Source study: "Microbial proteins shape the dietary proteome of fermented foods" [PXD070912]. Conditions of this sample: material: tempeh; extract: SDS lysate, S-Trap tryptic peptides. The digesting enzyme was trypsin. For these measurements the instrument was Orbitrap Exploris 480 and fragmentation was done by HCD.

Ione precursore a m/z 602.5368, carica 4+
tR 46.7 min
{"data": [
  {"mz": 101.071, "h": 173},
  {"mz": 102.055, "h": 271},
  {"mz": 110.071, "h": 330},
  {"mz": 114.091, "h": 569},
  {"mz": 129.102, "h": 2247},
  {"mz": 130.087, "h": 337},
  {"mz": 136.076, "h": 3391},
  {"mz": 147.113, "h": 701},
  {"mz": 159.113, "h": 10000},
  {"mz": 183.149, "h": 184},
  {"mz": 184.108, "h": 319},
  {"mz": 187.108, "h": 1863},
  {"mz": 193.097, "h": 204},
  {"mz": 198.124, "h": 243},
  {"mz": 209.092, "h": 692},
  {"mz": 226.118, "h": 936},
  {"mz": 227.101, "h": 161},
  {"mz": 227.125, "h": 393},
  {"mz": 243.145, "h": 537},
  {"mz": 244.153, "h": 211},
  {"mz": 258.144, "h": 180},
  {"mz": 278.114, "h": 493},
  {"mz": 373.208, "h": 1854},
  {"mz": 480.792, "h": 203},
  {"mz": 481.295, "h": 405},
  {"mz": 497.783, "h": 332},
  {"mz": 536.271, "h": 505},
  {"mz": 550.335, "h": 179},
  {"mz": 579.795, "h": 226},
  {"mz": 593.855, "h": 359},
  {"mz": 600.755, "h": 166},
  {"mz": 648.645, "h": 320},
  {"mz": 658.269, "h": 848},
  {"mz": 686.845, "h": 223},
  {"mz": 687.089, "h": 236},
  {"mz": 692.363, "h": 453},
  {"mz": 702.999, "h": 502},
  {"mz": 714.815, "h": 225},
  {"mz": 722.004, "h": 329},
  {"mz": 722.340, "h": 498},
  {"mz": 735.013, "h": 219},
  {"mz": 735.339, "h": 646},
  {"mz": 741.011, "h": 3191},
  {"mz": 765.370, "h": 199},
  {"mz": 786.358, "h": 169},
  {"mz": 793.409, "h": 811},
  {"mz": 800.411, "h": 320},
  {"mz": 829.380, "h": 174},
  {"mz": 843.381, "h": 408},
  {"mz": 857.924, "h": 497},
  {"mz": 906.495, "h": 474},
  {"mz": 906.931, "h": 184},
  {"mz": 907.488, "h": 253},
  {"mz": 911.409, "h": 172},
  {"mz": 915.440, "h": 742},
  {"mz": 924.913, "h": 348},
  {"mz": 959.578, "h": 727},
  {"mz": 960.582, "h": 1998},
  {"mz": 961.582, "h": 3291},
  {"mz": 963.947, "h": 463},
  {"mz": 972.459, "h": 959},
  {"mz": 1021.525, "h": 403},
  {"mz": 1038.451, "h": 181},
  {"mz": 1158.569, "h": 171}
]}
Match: SVGGYNDDANKQHDITGVYPEK, near certain
Intensity explained: 71%
Cleavages seen: 15 of 21
Measured neutral mass: 2406.118 Da
Stretches of unproven order: S1-V2, A9-Q12, G17-V18, P20-E21
Peak identities: 101.071 [imm(Q)]; 102.055 [imm(E)]; 110.071 [imm(H)]; 129.102 [y1-H2O]; 130.087 [y1-NH3]; 136.076 [imm(Y)]; 147.113 [y1]; 159.113 [a2]; 187.108 [b2]; 209.092 [int(PE-H2O)]; 226.118 [b3-H2O]; 227.101 [int(PE)]; 243.145 [int(NK)]; 258.144 [y2-H2O]; 278.114 [int(YN)]; 373.208 [y3]; 536.271 [y4]; 579.795 [y10^2+]; 648.645 [y17^3+]; 692.363 [y6]; 702.999 [y18^3+]; 722.004 [y19^3+]; 722.340 [y19^3+ isotope]; 741.011 [y20^3+]; 793.409 [y7]; 800.411 [y14^2+]; 857.924 [y15^2+]; 906.495 [y8]; 906.931 [y16-NH3^2+]; 915.440 [y16^2+]; 963.947 [y17-NH3^2+]; 972.459 [y17^2+]; 1021.525 [y9]